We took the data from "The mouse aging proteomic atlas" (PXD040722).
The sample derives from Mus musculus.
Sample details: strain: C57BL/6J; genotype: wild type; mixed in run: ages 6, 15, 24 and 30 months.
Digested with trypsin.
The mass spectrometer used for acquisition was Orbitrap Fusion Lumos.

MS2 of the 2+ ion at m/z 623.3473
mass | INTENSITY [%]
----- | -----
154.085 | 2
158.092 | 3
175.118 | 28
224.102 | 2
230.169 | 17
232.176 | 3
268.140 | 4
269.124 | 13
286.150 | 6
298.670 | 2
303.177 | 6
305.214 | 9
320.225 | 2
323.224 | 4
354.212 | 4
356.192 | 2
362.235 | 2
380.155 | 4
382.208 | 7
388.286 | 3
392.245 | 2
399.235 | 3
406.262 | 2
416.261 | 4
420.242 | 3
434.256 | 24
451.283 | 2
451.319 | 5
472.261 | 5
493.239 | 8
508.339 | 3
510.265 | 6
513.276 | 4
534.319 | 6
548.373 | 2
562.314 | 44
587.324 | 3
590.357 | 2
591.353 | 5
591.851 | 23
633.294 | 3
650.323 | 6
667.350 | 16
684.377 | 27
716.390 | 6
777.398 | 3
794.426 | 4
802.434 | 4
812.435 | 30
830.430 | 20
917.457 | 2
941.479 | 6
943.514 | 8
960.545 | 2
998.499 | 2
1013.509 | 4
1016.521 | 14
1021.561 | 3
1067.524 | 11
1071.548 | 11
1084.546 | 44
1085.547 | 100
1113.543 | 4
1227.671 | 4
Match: [TMTpro]-EQPGNLQR (confidence 99%)
PTMs: a TMTpro tag on the N-terminus
Elemental formula: C46[13C]7H89N15[15N]2O17
Theoretical neutral mass: 1244.6798 Da
Cleavages seen: 7 of 7
Organism: Mus musculus
Measured neutral mass: 1244.680 Da
Fragment annotation: y1-NH3 = 158.092 | y1 = 175.118 | int PGN = 269.124 | y2-NH3 = 286.150 | y2 = 303.177 | tag ion = 305.214 | int NLQ = 356.192 | int PGNL = 382.208 | y3-NH3 = 399.235 | a1 = 406.262 | y3 = 416.261 | b1 = 434.256 | int PGNLQ = 510.265 | y4-NH3 = 513.276 | a2 = 534.319 | b2 = 562.314 | y5 = 587.324 | y6-NH3 = 667.350 | y6 = 684.377 | b4 = 716.390 | a5 = 802.434 | y7 = 812.435 | b5 = 830.430 | b6 = 943.514